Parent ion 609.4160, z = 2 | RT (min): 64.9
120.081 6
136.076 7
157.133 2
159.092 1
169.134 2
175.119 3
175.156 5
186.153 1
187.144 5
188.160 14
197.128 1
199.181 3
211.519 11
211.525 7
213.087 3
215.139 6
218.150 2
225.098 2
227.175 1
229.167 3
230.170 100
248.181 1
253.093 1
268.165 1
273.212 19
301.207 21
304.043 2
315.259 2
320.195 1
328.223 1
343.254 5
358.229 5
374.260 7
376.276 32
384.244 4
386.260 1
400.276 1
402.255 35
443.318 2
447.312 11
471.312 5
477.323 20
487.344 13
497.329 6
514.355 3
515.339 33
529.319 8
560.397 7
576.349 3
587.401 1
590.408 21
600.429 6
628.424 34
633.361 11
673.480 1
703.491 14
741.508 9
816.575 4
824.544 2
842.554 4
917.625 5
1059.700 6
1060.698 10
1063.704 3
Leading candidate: (+229.16)-ATIILTK(+229.16) - 99%
PTMs: a TMT 6/10/11-plex tag on the N-terminus and a TMT 6/10/11-plex tag on K7; Formula: C51[13C]8H106N10[15N]2O14; Precursor error: +1.1 ppm; Source protein: Microsomal glutathione S-transferase 1 (Mgst1, Q91VS7); Protein positions: 20-26; Species: Mus musculus; Observed mass: 1216.817 Da; Stretches of unproven order: none
Assigned peaks: 187.144 [int TI-CO], 197.128 [int TI-H2O], 199.181 [int II-CO], 215.139 [int TI], 227.175 [int II], 230.170 [cleaved tag], 273.212 [a1+], 301.207 [b1+], 328.223 [int TII], 374.260 [a2+], 376.276 [y1+], 384.244 [b2-H2O+], 400.276 [y5-NH3++], 402.255 [b2+], 477.323 [y2+], 487.344 [a3+], 497.329 [b3-H2O+], 515.339 [b3+], 590.408 [y3+], 600.429 [a4+], 628.424 [b4+], 703.491 [y4+], 741.508 [b5+], 816.575 [y5+], 824.544 [b6-H2O+], 842.554 [b6+], 917.625 [y6+]

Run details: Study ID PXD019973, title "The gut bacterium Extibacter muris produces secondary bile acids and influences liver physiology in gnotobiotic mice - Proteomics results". Source species: Mus musculus. Sample conditions: material: liver. The peptides result from digestion with trypsin. What were the spectra measured on? Q Exactive HF.